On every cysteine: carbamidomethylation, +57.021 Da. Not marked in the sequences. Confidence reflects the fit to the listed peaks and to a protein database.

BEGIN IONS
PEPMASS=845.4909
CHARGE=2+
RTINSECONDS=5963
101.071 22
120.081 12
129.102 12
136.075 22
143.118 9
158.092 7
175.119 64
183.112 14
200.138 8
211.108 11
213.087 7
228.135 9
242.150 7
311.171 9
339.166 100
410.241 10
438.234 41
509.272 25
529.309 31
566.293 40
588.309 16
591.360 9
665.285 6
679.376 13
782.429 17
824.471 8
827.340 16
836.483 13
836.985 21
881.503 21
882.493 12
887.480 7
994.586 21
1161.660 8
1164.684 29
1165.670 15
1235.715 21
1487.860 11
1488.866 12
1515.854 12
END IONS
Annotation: y1 +R at 175.119, y5 at 529.309, y11++ at 591.360, b2 +[Gln->pyro-Glu]-QV at 211.108, b3 +Q at 339.166, b4 +V at 438.234, b5 +A at 509.272, b6 +G at 566.293, b7 +L at 679.376, b15 at 1515.854, y1-NH3 at 158.092, y7-NH3 at 782.429, y8-NH3 at 881.503, y9-NH3 at 994.586, y11-NH3 at 1164.684, y12-NH3 at 1235.715, a2 at 183.112, a3 at 311.171, a4 at 410.241, a15 at 1487.860, precursor-H2O++ at 836.483, precursor-NH3++ at 836.985, internal VQ-CO at 200.138, internal VQ at 228.135, internal AGL at 242.150, Q immonium at 101.071, a15 iso1 at 1488.866
Possible identities:
1. [Gln->pyro-Glu]-QVQVAGLLVNRPASVR, 0.99
Formula: C74H128N24O21
Calculated mass: 1688.9686 Da
Mass error: -0.8 ppm
Intensity explained: 80%
Bond coverage: 8 of 15
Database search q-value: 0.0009
Protein: Ribulose bisphosphate carboxylase small subunit, chloroplastic (RBCS, A0A9D4YWU3)
Organism: Chlorella vulgaris

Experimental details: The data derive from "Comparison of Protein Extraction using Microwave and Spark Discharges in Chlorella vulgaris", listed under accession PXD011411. Sample: Chlorella vulgaris. Conditions of this sample: material: whole cells; treatment: spark discharge; extract: pellet; time: directly processed. The protease used was trypsin. The fragmentation method was HCD, and the measurements were made on Q Exactive.